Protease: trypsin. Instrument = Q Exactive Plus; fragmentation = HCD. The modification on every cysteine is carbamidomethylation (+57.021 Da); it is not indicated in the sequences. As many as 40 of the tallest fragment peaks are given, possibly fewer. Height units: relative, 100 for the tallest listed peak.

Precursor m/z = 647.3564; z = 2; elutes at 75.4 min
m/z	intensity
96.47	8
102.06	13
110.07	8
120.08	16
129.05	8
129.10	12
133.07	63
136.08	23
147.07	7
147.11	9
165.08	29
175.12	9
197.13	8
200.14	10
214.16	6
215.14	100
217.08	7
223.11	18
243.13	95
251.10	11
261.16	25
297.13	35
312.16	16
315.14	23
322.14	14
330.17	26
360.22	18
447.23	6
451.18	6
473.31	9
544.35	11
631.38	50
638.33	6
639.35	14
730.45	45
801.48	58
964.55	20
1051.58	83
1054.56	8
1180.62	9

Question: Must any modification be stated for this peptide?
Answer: No.

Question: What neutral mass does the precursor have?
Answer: 1292.698 Da. Working: subtract the proton mass 1.00728 from the m/z, then multiply by 2.

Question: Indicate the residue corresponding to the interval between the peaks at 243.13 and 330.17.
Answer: With a residue mass of 87.03, serine (S) matches the gap of 87.04.

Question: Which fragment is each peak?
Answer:
102.06  Imm-E
129.10  y1-H2O
136.08  Imm-Y
147.11  y1
215.14  a2
217.08  int(ES)
223.11  int(SY-CO)
243.13  b2
251.10  int(SY)
261.16  y3
312.16  b3-H2O
322.14  int(SYA)
330.17  b3
360.22  y4
451.18  int(ESYA)
473.31  y5
544.35  y6
631.38  y7
730.45  y8
801.48  y9
964.55  y10
1051.58  y11
1180.62  y12

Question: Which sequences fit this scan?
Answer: LESYAVSAIVGGK (0.99)